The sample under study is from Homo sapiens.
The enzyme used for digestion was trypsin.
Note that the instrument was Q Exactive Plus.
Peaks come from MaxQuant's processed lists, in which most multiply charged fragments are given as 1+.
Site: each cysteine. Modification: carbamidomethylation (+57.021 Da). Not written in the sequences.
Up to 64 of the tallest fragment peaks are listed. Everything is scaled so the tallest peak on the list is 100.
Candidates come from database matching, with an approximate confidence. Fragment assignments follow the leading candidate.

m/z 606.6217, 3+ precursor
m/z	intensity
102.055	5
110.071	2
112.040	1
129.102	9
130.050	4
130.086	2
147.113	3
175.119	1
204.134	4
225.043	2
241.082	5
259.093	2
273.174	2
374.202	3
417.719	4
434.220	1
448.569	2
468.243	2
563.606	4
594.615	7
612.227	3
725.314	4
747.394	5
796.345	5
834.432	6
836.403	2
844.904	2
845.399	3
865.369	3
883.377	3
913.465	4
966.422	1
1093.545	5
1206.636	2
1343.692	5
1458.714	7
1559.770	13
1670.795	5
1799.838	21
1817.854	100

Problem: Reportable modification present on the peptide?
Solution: Yes; acetylation on the N-terminus.

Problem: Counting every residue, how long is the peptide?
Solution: It has 17 residues.

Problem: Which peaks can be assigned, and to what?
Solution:
- y1, 147.113
- y2, 204.134
- y5++, 273.174
- y7, 747.394
- y7++, 374.202
- y8, 834.432
- y8++, 417.719
- y9++, 468.243
- y11, 1093.545
- y12, 1206.636
- y13, 1343.692
- y14, 1458.714
- y15, 1559.770
- y16++, 844.904
- y16+++, 563.606
- b1, 130.050
- b2, 259.093
- b5, 612.227
- b6, 725.314
- b7, 796.345
- b8, 883.377
- y1-H2O, 129.102
- y1-NH3, 130.086
- y16-H2O, 1670.795
- y16-NH3++, 836.403
- b2-H2O, 241.082
- b8-H2O, 865.369
- b9-H2O, 966.422
- a1, 102.055
- prec, 1817.854
- imm H, 110.071
- y16++ iso1, 845.399

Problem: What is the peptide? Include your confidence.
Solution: [Acetyl]-SETDHIASTSSDKNVGK
Reliability: very high
Could also be: n/a